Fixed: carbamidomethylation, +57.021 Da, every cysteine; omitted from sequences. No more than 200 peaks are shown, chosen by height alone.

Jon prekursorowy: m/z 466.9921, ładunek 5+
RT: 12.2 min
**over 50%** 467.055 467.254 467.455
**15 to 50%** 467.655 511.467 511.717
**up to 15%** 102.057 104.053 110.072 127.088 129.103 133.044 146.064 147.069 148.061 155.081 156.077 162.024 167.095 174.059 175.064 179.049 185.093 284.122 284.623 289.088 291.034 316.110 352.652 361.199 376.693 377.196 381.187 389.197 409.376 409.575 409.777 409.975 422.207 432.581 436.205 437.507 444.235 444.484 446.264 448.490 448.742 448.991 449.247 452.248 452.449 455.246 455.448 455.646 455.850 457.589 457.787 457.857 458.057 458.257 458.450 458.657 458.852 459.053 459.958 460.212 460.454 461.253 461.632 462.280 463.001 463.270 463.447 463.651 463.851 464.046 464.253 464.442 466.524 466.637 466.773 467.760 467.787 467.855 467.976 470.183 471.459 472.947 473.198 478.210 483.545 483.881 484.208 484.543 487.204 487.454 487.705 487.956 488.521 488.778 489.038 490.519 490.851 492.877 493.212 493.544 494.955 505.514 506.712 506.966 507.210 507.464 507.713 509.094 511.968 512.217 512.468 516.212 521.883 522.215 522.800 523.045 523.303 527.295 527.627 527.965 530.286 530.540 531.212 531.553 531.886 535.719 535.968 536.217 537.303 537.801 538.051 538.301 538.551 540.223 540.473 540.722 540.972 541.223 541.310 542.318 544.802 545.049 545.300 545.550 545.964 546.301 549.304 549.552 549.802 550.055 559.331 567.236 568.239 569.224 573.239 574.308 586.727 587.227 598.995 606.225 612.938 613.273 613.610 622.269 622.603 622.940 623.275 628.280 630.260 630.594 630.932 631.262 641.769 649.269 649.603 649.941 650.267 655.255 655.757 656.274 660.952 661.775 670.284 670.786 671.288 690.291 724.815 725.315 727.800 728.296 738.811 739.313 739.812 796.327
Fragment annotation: 179.049 (y1 +C), 316.110 (y2 +H), 470.183 (y4 +PG), 567.236 (y5 +P), 284.122 (y5^2), 352.652 (y6^2 +H), 478.210 (y9^2 +GHG), 506.712 (y10^2 +G), 586.727 (y11^2 +C), 655.255 (y12^2 +H), 490.519 (y13^3 +C), 630.260 (y17^3), 649.269 (y18^3 +G), 409.376 (y19^5 +P), 174.059 (b1 +(+42.01)-M), 289.088 (b2 +D), 511.717 (b9^2), 146.064 (a1), 389.197 (int(GHPP)), 574.308 (int(PGPKGH)), 104.053 (imm. M), 110.072 (imm. H), 133.044 (imm. C(cam)), 147.069 (a1 iso1), 175.064 (b1 iso1), 284.623 (y5^2 iso1), 409.575 (y19^5 iso1), 409.777 (y19^5 iso2), 409.975 (y19^5 iso3), 490.851 (y13^3 iso1), 507.210 (y10^2 iso1), 507.713 (y10^2 iso2), 512.217 (b9^2 iso1), 568.239 (y5 iso1), 587.227 (y11^2 iso1), 630.594 (y17^3 iso1), 630.932 (y17^3 iso2), 631.262 (y17^3 iso3), 649.603 (y18^3 iso1), 649.941 (y18^3 iso2), 655.757 (y12^2 iso1)
Putative peptide: (+42.01)-MDPGPKGHCHCGGHGHPPGHC (prob. 99%)
Modifications: acetylation on the N-terminus
Formula: C94H135N35O28S4
Theoretical neutral mass: 2329.9099 Da
Precursor error: +6.1 ppm
Share of listed intensity explained: 17%
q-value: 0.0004
Source protein: Proline, histidine and glycine-rich protein 1 (PHGR1, C9JFL3)
Position in protein: 1-21
Taxon: Homo sapiens
Observed mass: 2329.924 Da
Order taken from the database: P5-H8, G13-G15, P18-G19

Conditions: Sample origin: Homo sapiens. The sample: genotype: wild type. Data were acquired on peptides that had not been treated with a protease. Data were collected on Orbitrap Exploris 480.